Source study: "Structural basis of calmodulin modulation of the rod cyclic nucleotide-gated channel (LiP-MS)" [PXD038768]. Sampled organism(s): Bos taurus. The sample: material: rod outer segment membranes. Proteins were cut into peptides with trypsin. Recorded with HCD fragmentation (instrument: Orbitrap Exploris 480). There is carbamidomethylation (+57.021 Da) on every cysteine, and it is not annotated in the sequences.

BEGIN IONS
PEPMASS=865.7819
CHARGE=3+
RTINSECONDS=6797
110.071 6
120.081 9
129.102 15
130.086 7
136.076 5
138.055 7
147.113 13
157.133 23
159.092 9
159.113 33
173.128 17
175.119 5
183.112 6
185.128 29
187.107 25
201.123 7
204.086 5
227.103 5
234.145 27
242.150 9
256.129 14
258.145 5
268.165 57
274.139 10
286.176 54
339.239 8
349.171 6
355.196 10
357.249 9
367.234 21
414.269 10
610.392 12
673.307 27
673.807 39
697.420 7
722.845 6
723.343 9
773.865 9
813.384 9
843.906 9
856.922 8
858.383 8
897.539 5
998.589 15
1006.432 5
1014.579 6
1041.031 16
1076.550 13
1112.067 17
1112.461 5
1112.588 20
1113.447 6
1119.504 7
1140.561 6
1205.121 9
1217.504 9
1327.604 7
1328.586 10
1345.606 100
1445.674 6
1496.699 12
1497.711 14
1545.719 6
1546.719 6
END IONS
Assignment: SVSVAAGETATLQCTVTSLSPVGPIK and a sodium ion in place of a proton (+21.982 Da), position not fixed by the fragments
How sure: 0.40
Not ruled out: something unlisted, 0.60
Matched peaks: 129.102 [y1-H2O], 130.086 [y1-NH3], 147.113 [y1], 159.113 [a2], 187.107 [b2], 242.150 [internal-VAA], 256.129 [b3-H2O], 258.145 [internal-SVA], 268.165 [internal-GPI], 274.139 [b3], 286.176 [internal-VSV], 339.239 [y3-H2O], 355.196 [b4-H2O], 357.249 [y3], 367.234 [internal-VGPI], 414.269 [y4], 610.392 [y6], 697.420 [y7], 897.539 [y9], 998.589 [y10], 1041.031 [y20++], 1076.550 [y21++], 1112.067 [y22++], 1205.121 [y24++]